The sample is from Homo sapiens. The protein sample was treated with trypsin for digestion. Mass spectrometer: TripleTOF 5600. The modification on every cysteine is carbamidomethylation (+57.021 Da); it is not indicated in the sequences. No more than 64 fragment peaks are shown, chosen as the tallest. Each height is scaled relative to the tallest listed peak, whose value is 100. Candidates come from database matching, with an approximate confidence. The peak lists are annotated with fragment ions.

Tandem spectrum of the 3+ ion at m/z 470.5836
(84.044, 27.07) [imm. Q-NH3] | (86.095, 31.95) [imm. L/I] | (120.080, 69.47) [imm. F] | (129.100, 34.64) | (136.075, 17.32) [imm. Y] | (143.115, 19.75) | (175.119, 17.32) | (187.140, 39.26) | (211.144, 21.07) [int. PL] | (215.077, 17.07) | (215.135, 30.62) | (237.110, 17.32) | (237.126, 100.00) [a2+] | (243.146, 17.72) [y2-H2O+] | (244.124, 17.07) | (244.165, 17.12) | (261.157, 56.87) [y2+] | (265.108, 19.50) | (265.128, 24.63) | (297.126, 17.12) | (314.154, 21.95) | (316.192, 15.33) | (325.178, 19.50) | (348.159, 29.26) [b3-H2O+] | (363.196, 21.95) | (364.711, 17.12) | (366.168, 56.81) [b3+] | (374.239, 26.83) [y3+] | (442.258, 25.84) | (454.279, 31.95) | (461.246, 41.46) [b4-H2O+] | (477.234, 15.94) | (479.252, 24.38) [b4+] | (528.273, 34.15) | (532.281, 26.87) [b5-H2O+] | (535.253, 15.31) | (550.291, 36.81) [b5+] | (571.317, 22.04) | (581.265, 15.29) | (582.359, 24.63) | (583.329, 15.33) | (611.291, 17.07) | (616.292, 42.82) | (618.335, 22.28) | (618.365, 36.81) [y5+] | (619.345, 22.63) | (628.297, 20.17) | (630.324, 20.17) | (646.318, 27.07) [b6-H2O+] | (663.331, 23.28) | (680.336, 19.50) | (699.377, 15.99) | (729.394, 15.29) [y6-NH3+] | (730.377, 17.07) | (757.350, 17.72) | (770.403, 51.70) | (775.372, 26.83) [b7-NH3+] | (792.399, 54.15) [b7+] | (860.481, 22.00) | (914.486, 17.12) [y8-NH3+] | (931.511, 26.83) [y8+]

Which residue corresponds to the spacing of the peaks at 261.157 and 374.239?
Subtraction gives 113.082, which matches the residue mass of leucine or isoleucine (L/I) (113.084).

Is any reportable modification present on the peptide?
Nope.

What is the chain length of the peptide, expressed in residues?
Its length is 12 residues.

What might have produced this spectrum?
TYTIANQFPLNK - very high, 99%

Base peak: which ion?
The peak at m/z 237.126 is a2+: the first 2 residues (TY), charge 1+, minus CO.